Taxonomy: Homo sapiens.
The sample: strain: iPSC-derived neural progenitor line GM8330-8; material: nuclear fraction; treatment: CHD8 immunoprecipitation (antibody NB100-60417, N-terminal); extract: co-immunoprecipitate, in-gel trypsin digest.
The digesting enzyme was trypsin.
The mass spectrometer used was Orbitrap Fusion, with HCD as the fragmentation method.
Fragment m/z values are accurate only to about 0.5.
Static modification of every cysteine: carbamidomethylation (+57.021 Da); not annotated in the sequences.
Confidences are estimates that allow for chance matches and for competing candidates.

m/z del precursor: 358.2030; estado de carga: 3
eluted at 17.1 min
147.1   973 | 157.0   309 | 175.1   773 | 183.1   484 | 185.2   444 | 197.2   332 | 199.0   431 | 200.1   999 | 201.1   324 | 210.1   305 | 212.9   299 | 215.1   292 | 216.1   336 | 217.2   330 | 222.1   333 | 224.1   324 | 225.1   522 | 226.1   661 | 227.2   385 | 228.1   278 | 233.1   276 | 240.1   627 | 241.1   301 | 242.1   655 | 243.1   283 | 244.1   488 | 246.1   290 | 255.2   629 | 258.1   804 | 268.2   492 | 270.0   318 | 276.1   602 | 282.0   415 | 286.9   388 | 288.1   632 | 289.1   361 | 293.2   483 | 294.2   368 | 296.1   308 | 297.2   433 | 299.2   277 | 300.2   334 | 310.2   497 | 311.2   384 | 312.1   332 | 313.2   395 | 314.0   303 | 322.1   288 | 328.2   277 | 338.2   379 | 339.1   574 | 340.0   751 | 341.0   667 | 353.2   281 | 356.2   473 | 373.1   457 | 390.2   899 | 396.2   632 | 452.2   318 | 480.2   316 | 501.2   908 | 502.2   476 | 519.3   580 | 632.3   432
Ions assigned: 147.1 y(1), 242.1 b(2), 276.1 y(2), 313.2 b(3), 390.2 y(3), 480.2 y(8) 2+, 519.3 y(4), 632.3 y(5)
Suggested sequence: LKAQLENEK, 99%
Modifications: none
Monoisotopic mass: 1071.5924 Da
Mass error: -4.9 ppm
Matched intensity: 16%
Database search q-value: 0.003
Protein: Cytospin-A (SPECC1L, Q69YQ0)
Species: Homo sapiens
Order not shown by the fragments: none